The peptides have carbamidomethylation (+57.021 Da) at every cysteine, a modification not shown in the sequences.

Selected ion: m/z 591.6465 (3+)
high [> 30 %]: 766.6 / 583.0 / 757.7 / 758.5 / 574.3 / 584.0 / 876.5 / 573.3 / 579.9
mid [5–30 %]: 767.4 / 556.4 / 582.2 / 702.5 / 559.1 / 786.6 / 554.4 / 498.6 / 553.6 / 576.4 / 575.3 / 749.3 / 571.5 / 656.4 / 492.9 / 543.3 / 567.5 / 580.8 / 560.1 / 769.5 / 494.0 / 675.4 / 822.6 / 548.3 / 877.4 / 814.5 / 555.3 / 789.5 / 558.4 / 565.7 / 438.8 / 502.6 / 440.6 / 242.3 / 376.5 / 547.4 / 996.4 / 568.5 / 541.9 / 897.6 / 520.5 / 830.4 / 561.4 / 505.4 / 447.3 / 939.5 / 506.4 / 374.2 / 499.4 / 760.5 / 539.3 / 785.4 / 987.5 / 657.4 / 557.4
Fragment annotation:
447.3: y3
576.4: y4
675.4: y5
789.5: y6
876.5: y7
438.8: y7++
702.5: y12++
766.6: y13++
830.4: y14++
242.3: b2
656.4: b6
769.5: b7
897.6: b8
492.9: b9++
567.5: b5-H2O
877.4: y7 13C
Candidate sequences:
1. IKQNTAIQSNVEYHK	secure
Chemical formula: C77H125N23O25
Calculated monoisotopic mass: 1771.9217 Da
Intensity explained: 27%
Order not shown by the fragments: N4-A6, Y13-K15

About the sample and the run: Taxon: Magallana gigas. Sample conditions: material: gill mitochondria; extract: phosphoprotein-enriched mitochondrial proteins. Protein digestion was performed with trypsin. Fragment masses are of low resolution, good to about 0.5 m/z.